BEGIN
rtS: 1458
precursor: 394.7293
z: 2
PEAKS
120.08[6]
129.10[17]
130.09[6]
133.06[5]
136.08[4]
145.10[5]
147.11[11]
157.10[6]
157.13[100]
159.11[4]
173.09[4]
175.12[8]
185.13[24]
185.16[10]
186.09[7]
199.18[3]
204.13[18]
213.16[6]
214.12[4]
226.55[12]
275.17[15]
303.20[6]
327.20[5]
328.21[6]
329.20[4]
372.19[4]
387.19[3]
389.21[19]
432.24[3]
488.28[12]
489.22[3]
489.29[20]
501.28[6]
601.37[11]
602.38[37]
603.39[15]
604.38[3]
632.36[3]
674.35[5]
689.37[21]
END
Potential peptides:
- VGSLEVGK [0.50]
- VGSIEVGK [0.50]
Leucine and isoleucine cannot be told apart here.
Measured neutral mass: 787.444 Da
Peak labels, taking the likeliest candidate: 147.11 = y1, 204.13 = y2, 303.20 = y3, 432.24 = y4, 632.36 = y6, 157.10 = b2, 130.09 = y1-17, 129.10 = a2
Another precursor seems to contribute: AIIVNAGK, charge 2, m/z 393.25; its peaks: 185.13 = b2, 275.17 = y3, 389.21 = y4, 488.28 = y5, 601.37 = y6

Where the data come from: Sampled organism(s): Fervidobacterium pennivorans DSM 9078. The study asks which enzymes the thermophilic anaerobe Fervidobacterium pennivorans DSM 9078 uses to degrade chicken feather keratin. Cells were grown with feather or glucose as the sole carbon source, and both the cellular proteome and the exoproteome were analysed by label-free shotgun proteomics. Experimental condition: strain: DSM 9078; genome: CP003260. enzyme=trypsin. Data acquired on Orbitrap Exploris 480.